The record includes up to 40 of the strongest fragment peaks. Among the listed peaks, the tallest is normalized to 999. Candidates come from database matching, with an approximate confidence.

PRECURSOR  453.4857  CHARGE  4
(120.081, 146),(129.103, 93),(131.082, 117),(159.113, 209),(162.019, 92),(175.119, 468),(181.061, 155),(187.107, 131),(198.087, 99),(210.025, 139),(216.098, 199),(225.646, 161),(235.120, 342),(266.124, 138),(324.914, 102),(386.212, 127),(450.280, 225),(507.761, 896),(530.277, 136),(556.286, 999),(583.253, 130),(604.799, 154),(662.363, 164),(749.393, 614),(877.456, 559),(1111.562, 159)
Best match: VSQSALNPHQSPDFKR (confidence 0.99)
Modified residues: none; Theoretical neutral mass: 1809.9122 Da; Share of listed intensity explained: 84%; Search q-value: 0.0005; Source protein: Mitogen-activated protein kinase kinase kinase 20 (MAP3K20, Q9NYL2); Location: 717-732; Precursor neutral mass: 1809.914 Da
Assigned peaks: Imm-F at 120.081, a2 at 159.113, y1 at 175.119, b2 at 187.107, int(SQ-H2O) at 198.087, int(SQ) at 216.098, y3++ at 225.646, int(PH) at 235.120, int(HQ) at 266.124, y3 at 450.280, y8++ at 507.761, y9++ at 556.286, y10-NH3++ at 604.799, y5 at 662.363, y6 at 749.393, y7 at 877.456, y9 at 1111.562

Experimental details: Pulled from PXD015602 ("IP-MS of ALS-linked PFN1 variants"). The biological source of the sample is Homo sapiens. Conditions of this sample: extract: immunoprecipitation of PFN1; genotype: wild-type PFN1. Peptides were produced with trypsin as the protease. Spectra from Q Exactive, fragmentation method HCD.